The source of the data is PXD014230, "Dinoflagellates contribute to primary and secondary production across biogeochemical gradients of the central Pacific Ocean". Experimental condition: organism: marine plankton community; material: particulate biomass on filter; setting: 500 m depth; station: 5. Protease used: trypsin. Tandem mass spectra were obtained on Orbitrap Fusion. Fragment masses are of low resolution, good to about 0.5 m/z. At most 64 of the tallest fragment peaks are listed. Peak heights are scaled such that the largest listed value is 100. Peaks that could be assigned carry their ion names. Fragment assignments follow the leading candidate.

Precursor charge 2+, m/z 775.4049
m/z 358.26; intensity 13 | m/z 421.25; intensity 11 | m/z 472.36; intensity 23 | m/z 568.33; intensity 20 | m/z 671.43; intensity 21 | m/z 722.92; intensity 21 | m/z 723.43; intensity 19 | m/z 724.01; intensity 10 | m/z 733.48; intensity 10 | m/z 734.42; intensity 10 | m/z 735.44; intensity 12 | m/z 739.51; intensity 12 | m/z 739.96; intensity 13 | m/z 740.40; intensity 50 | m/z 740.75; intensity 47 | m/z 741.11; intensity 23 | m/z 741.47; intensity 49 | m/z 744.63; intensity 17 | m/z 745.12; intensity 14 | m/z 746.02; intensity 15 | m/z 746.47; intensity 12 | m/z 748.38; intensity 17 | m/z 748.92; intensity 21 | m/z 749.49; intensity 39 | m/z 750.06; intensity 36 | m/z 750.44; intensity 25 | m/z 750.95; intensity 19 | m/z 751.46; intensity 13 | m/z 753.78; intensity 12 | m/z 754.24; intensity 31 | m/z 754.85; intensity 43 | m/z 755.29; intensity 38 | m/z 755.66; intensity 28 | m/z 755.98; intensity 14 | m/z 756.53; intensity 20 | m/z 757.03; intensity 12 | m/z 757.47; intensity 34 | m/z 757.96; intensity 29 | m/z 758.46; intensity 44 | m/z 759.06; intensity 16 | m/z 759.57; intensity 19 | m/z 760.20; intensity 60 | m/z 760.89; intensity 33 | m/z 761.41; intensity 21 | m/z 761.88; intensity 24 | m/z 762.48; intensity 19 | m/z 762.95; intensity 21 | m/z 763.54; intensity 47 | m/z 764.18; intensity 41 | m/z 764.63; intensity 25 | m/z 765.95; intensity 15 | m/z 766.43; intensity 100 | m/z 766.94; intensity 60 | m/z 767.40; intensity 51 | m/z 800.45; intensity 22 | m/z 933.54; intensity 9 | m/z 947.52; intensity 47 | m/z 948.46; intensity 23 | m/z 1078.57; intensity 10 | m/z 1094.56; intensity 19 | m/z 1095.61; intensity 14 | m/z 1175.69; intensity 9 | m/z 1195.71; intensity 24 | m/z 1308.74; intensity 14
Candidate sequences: no peptide assigned